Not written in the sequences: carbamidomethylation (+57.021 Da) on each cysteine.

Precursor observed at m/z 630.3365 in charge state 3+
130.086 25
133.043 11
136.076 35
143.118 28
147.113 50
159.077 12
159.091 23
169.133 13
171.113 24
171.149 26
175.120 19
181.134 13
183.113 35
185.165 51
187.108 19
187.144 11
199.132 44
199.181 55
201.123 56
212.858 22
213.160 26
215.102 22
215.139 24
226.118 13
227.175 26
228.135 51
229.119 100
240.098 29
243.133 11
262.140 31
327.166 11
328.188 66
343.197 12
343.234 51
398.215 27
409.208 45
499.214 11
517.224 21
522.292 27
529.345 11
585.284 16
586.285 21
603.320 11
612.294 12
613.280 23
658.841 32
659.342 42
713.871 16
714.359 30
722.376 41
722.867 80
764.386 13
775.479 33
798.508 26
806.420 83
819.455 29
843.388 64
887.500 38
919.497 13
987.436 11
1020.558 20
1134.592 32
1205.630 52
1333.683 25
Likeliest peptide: LDVVQQANTIFHLFDK isolated at M+1
Certainty: 90%
Mods: none; Elemental formula: C87H134N22O25; Calculated mass: 1886.9890 Da; Intensity explained: 49%; Source protein: Exocyst complex component 5 (EXOC5, O00471); Protein's organism: Homo sapiens; Measured neutral mass: 1887.988 Da (M+1 peak); Residues the ladder does not order: L1-D2, V4-Q5, F11-H12
Labelled peaks:
130.086 25 y1-NH3
133.043 11 none
136.076 35 none
143.118 28 none
147.113 50 y1
159.077 12 none
159.091 23 none
169.133 13 none
171.113 24 none
171.149 26 none
175.120 19 none
181.134 13 none
183.113 35 none
185.165 51 none
187.108 19 int DV-CO
187.144 11 int TI-CO
199.132 44 none
199.181 55 none
201.123 56 a2
212.858 22 none
213.160 26 none
215.102 22 int DV
215.139 24 int TI
226.118 13 none
227.175 26 none
228.135 51 int VQ
229.119 100 b2
240.098 29 none
243.133 11 none
262.140 31 y2
327.166 11 none
328.188 66 b3
343.197 12 none
343.234 51 none
398.215 27 none
409.208 45 y3
499.214 11 none
517.224 21 none
522.292 27 y4
529.345 11 none
585.284 16 none
586.285 21 none
603.320 11 y10^2
612.294 12 none
613.280 23 none
658.841 32 y11-NH3^2
659.342 42 y11-NH3^2 13C
713.871 16 none
714.359 30 none
722.376 41 y12-H2O^2
722.867 80 y12-NH3^2
764.386 13 none
775.479 33 none
798.508 26 none
806.420 83 y6
819.455 29 none
843.388 64 none
887.500 38 none
919.497 13 y7
987.436 11 none
1020.558 20 y8
1134.592 32 y9
1205.630 52 y10
1333.683 25 y11

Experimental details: Sample origin: Homo sapiens. The sample: material: lung tissue; clinical group: lung adenocarcinoma tumor; method: nanoLC-MS/MS, Q Exactive Plus, data-dependent, label-free. Peptide fragmentation: HCD.